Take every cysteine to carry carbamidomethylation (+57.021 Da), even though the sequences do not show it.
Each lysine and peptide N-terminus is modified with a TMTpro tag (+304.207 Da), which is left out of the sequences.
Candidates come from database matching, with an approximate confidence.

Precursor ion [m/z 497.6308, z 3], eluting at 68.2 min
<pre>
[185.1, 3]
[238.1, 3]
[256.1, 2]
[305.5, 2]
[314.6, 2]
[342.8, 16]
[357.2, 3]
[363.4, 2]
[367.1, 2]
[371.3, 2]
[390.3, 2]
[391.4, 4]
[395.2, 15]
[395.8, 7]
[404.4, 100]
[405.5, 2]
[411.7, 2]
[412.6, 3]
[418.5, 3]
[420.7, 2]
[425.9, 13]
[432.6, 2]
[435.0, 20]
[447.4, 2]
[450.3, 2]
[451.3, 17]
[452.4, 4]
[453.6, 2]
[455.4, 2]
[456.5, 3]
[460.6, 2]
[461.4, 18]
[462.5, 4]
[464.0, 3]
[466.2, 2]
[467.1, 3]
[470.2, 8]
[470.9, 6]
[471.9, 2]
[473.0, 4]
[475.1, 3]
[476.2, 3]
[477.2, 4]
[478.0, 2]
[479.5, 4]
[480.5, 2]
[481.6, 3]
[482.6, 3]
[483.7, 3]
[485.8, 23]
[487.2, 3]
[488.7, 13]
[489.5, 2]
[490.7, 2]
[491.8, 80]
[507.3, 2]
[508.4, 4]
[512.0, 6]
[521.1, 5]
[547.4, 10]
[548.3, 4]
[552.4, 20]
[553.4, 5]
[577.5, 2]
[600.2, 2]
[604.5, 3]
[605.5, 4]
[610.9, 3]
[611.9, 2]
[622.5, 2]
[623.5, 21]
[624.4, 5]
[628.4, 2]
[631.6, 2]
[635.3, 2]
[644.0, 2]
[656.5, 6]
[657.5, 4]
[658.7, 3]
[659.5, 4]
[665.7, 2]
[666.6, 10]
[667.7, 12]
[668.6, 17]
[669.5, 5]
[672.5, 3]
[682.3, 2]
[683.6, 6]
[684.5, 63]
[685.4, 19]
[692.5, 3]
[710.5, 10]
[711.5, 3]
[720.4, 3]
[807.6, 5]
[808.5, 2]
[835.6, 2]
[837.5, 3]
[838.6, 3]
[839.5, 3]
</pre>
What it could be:
* LEHPSATK, 99%
Monoisotopic mass: 1489.8750 Da
Share of listed intensity explained: 60%
Bonds covered: 6 of 7
Taxon: Homo sapiens
Neutral mass: 1489.871 Da
Stretches of unproven order: L1-E2
Labelled peaks: b3^2 = 342.8 | y5^2 = 404.4 | b5-H2O^2 = 425.9 | b5^2 = 435.0 | y1 = 451.3 | y1 isotope = 452.4 | b6-H2O^2 = 461.4 | parent-H2O^3 = 491.8 | b2 = 547.4 | b2 isotope = 548.3 | y2 = 552.4 | y2 isotope = 553.4 | y3 = 623.5 | y3 isotope = 624.4 | a3 = 656.5 | b3 = 684.5 | b3 isotope = 685.4 | y4 = 710.5 | y4 isotope = 711.5 | y5 = 807.6 | y5 isotope = 808.5

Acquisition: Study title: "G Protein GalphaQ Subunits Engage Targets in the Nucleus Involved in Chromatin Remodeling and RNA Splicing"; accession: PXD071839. Sample: Homo sapiens. The sample: strain: HEK293A; material: cells; extract: streptavidin pulldown of biotinylated proteins; multiplexed conditions: Galphaq(Q209L)-TurboID, Galphaq(wild type)-TurboID, TurboID-CaaX control. The peptides result from digestion with trypsin. These are CID spectra acquired on Orbitrap Fusion. MS2 resolution: low (0.5 m/z tolerance).